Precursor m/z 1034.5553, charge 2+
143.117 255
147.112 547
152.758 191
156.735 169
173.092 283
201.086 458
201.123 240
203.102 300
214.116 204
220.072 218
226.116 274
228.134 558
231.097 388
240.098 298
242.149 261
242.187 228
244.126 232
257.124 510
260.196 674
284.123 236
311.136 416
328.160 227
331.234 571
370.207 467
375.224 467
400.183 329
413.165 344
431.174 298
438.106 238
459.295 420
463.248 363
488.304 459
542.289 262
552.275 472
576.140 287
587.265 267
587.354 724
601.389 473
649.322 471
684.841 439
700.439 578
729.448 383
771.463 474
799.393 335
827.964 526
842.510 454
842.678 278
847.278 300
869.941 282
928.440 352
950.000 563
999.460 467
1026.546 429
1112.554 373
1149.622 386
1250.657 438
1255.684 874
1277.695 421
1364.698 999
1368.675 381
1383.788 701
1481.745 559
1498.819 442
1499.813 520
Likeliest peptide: GLGADGVDKDALNAAIQQAIK
Confidence in the match: 0.99
Modifications: none; Formula: C88H150N26O31; Error: +0.0 ppm; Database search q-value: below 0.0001; Neutral mass: 2067.096 Da; Order not fixed by the main ion series: G1-G3, A4-D5, G6-V7
What each peak is:
143.117 255 a2
147.112 547 y1
152.758 191 ?
156.735 169 ?
173.092 283 ?
201.086 458 ?
201.123 240 ?
203.102 300 ?
214.116 204 ?
220.072 218 ?
226.116 274 ?
228.134 558 b3
231.097 388 ?
240.098 298 ?
242.149 261 internal IQ
242.187 228 y2-H2O
244.126 232 ?
257.124 510 internal QQ
260.196 674 y2
284.123 236 ?
311.136 416 ?
328.160 227 internal QQA
331.234 571 y3
370.207 467 internal IQQ
375.224 467 ?
400.183 329 ?
413.165 344 ?
431.174 298 ?
438.106 238 ?
459.295 420 y4
463.248 363 ?
488.304 459 ?
542.289 262 ?
552.275 472 b7-H2O
576.140 287 ?
587.265 267 ?
587.354 724 y5
601.389 473 ?
649.322 471 b14^2+
684.841 439 b15^2+
700.439 578 y6
729.448 383 ?
771.463 474 y7
799.393 335 ?
827.964 526 y16^2+
842.510 454 y8
842.678 278 ?
847.278 300 ?
869.941 282 ?
928.440 352 b10
950.000 563 ?
999.460 467 b11
1026.546 429 ?
1112.554 373 b12
1149.622 386 ?
1250.657 438 ?
1255.684 874 y12
1277.695 421 ?
1364.698 999 ?
1368.675 381 b15
1383.788 701 y13
1481.745 559 b16
1498.819 442 y14
1499.813 520 y14 isotope

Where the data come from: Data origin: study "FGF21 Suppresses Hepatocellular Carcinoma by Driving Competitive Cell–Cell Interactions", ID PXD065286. The sample material stems from Canis lupus familiaris. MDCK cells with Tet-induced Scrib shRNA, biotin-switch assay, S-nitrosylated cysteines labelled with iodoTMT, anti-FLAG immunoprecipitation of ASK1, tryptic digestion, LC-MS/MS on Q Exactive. Experimental condition: strain: MDCK; material: cells; genotype: FLAG-tagged ASK1 stable expression with tetracycline-inducible Scrib shRNA; extract: biotin switch, anti-FLAG immunoprecipitation of ASK1, trypsin digest. Protease for the digest: trypsin. Mass spectrometer used: Q Exactive.